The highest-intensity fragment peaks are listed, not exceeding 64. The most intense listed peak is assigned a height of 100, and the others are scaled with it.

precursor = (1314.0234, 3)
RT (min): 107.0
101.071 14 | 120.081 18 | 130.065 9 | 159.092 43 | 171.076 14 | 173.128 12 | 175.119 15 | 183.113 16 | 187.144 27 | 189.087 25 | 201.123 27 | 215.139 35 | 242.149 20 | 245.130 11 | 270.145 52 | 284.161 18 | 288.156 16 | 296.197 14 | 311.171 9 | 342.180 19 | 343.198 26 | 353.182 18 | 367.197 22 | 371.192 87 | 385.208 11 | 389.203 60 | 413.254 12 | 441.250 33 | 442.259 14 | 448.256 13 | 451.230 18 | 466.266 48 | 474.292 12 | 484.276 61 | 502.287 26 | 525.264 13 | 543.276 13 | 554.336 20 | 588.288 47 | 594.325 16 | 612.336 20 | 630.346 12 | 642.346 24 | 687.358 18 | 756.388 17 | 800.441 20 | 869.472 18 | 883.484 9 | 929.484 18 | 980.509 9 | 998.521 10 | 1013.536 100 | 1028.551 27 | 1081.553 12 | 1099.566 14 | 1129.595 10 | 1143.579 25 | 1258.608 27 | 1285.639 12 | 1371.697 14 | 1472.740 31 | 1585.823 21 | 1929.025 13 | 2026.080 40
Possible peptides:
1) STVTLQPTSGSLVNLTEWPPFVITLDDVELVHFER [secure]
Chemical formula: C180H279N43O56
Monoisotopic mass: 3939.0306 Da
Error: +4.5 ppm
Share of listed intensity explained: 76%
Cleavages seen: 19 of 34
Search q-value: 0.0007
From protein: FACT complex subunit spt16 (dre4, Q8IRG6)
Organism: Drosophila melanogaster
Residues whose order the peaks leave open: S1-T2, P7-W18, P20-V22, F33-E34
Explained peaks: 1013.536 [y17^2] | 371.192 [b4-H2O] | 484.276 [b5-H2O] | 389.203 [b4] | 270.145 [b3-H2O] | 588.288 [y4] | 159.092 [imm W] | 2026.080 [y17] | 215.139 [int TL] | 441.250 [int PPFV] | 1472.740 [y12] | 1258.608 [y10] | 187.144 [int TL-CO] | 1028.551 [y8] | 201.123 [int TV] | 343.198 [int TLQ] | 502.287 [b5] | 189.087 [b2] | 1143.579 [y9] | 1585.823 [y13] | 242.149 [int LQ] | 800.441 [y6] | 554.336 [int PPFVI] | 612.336 [b6-H2O] | 342.180 [int PPF] | 120.081 [imm F] | 687.358 [y5] | 451.230 [y3] | 929.484 [y7] | 183.113 [int TV-H2O] | 288.156 [b3] | 175.119 [y1] | 1371.697 [y11] | 171.076 [b2-H2O] | 101.071 [imm Q] | 543.276 [int PTSGSL] | 1929.025 [y16] | 630.346 [b6] | 173.128 [int TV-CO] | 474.292 [a5] | 245.130 [int PF]

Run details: In terms of species, the sample is from Drosophila melanogaster. Protease used: trypsin. Mass spectrometer: Q Exactive. Fragmentation method: HCD.